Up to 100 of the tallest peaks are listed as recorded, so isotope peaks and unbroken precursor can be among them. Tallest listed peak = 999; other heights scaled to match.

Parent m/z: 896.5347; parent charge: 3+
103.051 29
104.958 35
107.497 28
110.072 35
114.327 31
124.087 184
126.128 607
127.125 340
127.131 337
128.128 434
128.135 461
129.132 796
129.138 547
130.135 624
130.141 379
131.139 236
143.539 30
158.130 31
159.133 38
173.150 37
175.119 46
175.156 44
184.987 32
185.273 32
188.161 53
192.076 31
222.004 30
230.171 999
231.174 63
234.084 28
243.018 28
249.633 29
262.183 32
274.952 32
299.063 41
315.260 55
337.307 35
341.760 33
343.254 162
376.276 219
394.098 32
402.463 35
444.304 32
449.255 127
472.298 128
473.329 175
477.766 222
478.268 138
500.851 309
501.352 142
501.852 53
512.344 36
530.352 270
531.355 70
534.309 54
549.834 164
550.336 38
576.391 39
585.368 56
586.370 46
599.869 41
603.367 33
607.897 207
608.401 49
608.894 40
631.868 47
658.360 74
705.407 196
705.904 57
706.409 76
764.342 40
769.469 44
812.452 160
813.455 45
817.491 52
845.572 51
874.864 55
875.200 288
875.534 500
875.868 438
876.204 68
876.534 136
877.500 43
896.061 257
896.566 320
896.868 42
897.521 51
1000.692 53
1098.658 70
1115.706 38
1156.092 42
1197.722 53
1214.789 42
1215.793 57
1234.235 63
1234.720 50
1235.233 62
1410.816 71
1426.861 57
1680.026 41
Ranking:
  [TMT6plex]-IEGEM[Oxidation]K[TMT6plex]VPDVDIK[TMT6plex]GPK[TMT6plex] - 99%
Molecular formula: C109[13C]16H211N23[15N]4O34S
Precursor mass error: +2.7 ppm
Bond coverage: 10 of 15
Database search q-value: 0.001
Taxon: Mus musculus
Identified fragments:
230.17 → intact tag
129.13 → reporter ion
130.14 → reporter ion
126.13 → reporter ion
129.14 → reporter ion
875.53 → prec-CH4SO+++ 13C
128.14 → reporter ion
875.87 → prec-CH4SO+++ 13C2
128.13 → reporter ion
130.14 → reporter ion
127.13 → reporter ion
127.13 → reporter ion
500.85 → y5++
875.20 → prec-CH4SO+++
530.35 → y3
131.14 → reporter ion
376.28 → y1
607.90 → y7++
473.33 → y2
343.25 → b1
501.35 → y5++ 13C
472.30 → b2
658.36 → b4
1098.66 → b6-CH4SO
531.36 → y3 13C
876.20 → prec-CH4SO+++ 13C3
231.17 → intact tag 13C
1426.86 → y9
1215.79 → y7 13C
315.26 → a1
501.85 → y5++ 13C2
1000.69 → y5
1197.72 → b7-CH4SO
897.52 → internal-PDVDIK[TMT6plex]
608.40 → y7++ 13C
1214.79 → y7
444.30 → y4++

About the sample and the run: The specimen is from Mus musculus. Conditions of this sample: strain: C57BL/6 background; material: tibialis anterior muscle; health: mixed: healthy and Duchenne muscular dystrophy models; time: 16 weeks of age; multiplexed genotypes: wild type, mdx, mdx52 (3 mice each); fraction: IEF fraction 67. Digestion protease: trypsin. Instrument: Q Exactive; fragmentation: HCD.